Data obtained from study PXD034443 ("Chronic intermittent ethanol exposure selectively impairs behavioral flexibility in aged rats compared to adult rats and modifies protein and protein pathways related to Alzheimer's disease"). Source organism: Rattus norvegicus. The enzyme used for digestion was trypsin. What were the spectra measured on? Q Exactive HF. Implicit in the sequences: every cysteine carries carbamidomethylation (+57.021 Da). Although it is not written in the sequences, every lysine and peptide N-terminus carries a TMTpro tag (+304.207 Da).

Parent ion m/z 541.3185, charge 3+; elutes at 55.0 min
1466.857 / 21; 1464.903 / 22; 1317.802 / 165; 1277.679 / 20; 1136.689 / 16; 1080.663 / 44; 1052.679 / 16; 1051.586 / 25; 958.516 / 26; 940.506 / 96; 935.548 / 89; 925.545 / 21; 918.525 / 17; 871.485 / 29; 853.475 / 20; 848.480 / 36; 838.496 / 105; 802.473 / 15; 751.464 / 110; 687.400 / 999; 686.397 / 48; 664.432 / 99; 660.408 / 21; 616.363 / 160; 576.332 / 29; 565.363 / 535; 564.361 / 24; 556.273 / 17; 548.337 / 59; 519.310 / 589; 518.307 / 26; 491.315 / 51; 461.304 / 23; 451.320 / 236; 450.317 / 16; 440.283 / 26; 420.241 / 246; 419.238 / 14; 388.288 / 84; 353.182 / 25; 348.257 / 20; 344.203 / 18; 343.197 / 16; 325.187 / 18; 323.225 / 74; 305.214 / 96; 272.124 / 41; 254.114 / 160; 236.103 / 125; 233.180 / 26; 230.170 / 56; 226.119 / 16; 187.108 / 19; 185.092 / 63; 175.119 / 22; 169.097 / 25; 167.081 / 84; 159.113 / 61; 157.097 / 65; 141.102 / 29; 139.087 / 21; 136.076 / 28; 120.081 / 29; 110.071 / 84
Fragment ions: 451.320 y1, 565.363 y2, 664.432 y3, 751.464 y4, 838.496 y5, 935.548 y6, 420.241 b1, 519.310 b2, 616.363 b3, 687.400 b4, 871.485 b6, 958.516 b7, 548.337 y2-NH3, 918.525 y6-NH3, 853.475 b6-H2O, 940.506 b7-H2O, 491.315 a2, 141.102 PA-CO internal, 157.097 PS-CO internal, 159.113 SV-CO internal, 167.081 PS-H2O internal, 169.097 PA internal, 185.092 PS internal, 187.108 SV internal, 254.114 PSS-H2O internal, 272.124 PSS internal, 353.182 PAPS internal, 305.214 tag ion
Likeliest peptide: DVPAPSSVNK, 99%
Chemical formula: C59[13C]14H122N14[15N]4O22
Calculated mass: 1620.9332 Da
Mass error: +0.3 ppm
Intensity explained: 76%
Bonds covered: 9 of 9
Neutral mass: 1620.934 Da